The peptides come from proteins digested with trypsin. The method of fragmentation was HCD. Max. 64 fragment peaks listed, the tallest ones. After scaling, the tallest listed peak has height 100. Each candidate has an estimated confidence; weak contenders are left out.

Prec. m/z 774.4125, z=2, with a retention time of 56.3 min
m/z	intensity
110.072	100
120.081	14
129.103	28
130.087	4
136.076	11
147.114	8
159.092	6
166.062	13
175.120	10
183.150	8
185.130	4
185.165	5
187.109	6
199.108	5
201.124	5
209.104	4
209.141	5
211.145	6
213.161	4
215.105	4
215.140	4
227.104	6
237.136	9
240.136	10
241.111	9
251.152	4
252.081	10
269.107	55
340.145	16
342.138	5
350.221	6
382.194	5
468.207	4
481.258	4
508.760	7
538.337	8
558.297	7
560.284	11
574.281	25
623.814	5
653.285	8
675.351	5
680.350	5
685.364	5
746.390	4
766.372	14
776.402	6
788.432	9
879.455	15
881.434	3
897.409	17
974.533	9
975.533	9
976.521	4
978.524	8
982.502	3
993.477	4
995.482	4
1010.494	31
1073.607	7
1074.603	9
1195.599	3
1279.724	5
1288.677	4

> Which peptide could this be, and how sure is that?
  MHAQNAIMLHVLGL - secure

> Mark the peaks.
538.337 = y5 | 1279.724 = y12 | 269.107 = b2 +MH | 340.145 = b3 +A | 468.207 = b4 +Q | 653.285 = b6 +NA | 766.372 = b7 +I | 897.409 = b8 +M | 1010.494 = b9 +L | 574.281 = b10^2 +H | 623.814 = b11^2 +V | 993.477 = b9-NH3 | 241.111 = a2 | 982.502 = a9 | 185.130 = internal AI | 185.165 = internal VL-CO | 209.104 = internal HA | 209.141 = internal HV-CO | 213.161 = internal VL | 237.136 = internal HV | 251.152 = internal LH | 350.221 = internal LHV | 382.194 = internal MLH | 481.258 = internal MLHV | 110.072 = Imm-H

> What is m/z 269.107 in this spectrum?
mz=269.107; ion=b2; description=the first 2 residues (MH), charge 1+